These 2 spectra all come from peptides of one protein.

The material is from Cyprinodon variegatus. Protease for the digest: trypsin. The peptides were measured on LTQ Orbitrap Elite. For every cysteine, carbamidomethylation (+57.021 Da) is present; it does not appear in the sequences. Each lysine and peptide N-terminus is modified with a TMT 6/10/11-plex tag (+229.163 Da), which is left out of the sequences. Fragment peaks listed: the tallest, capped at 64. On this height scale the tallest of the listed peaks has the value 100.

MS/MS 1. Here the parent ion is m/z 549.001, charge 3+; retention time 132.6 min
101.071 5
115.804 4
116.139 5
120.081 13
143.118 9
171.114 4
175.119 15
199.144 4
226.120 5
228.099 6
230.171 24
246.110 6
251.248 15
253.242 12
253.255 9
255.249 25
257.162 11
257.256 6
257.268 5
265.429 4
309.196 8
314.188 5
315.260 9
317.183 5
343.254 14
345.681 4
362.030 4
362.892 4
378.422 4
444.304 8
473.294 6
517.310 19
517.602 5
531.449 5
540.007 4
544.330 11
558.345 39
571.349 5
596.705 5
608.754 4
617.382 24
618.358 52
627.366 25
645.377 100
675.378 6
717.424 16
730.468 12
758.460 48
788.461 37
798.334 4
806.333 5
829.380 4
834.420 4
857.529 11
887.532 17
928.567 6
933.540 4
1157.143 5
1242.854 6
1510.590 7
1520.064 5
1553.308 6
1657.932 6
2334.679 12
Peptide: ITNSLVAVTGSVVR
Confidence: 0.99
Ion assignments: int VA-28 = 143.118, int VA = 171.114, y1 = 175.119, int VV = 199.144, int TGS-18 = 228.099, intact tag = 230.171, int TGS = 246.110, y2-17 = 257.162, a1 = 315.260, b1 = 343.254, b2 = 444.304, y5 = 517.310, y11^2 = 544.330, b3 = 558.345, a4 = 617.382, y6 = 618.358, b4-18 = 627.366, b4 = 645.377, y7 = 717.424, a5 = 730.468, b5 = 758.460, y8 = 788.461, b6 = 857.529, y9 = 887.532, b7 = 928.567

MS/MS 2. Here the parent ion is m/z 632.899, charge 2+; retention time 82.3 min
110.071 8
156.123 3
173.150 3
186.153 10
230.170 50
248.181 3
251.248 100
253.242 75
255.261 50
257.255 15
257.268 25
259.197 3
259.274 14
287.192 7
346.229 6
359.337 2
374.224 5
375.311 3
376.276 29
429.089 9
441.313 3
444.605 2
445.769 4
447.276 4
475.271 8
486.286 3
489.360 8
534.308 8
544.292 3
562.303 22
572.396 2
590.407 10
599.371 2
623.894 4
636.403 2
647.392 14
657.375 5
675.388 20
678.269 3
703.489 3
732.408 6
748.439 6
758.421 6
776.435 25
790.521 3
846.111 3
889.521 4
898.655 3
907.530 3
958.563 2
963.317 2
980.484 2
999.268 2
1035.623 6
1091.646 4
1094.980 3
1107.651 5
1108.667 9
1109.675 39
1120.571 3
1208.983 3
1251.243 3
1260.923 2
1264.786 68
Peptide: GSTSLTIK
Confidence: 0.99
Ion assignments: intact tag = 230.170, a1 = 259.197, b1 = 287.192, a2 = 346.229, b2 = 374.224, y1 = 376.276, a3 = 447.276, b3 = 475.271, y2 = 489.360, a4 = 534.308, b4-18 = 544.292, b4 = 562.303, y3-18 = 572.396, y3 = 590.407, parent-18^2 = 623.894, a5 = 647.392, b5-18 = 657.375, b5 = 675.388, y4 = 703.489, a6 = 748.439, b6-18 = 758.421, b6 = 776.435, y5 = 790.521, b7 = 889.521, parent = 1264.786

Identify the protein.
Apolipoprotein Bb, tandem duplicate 2 (A0A3Q2C8H7).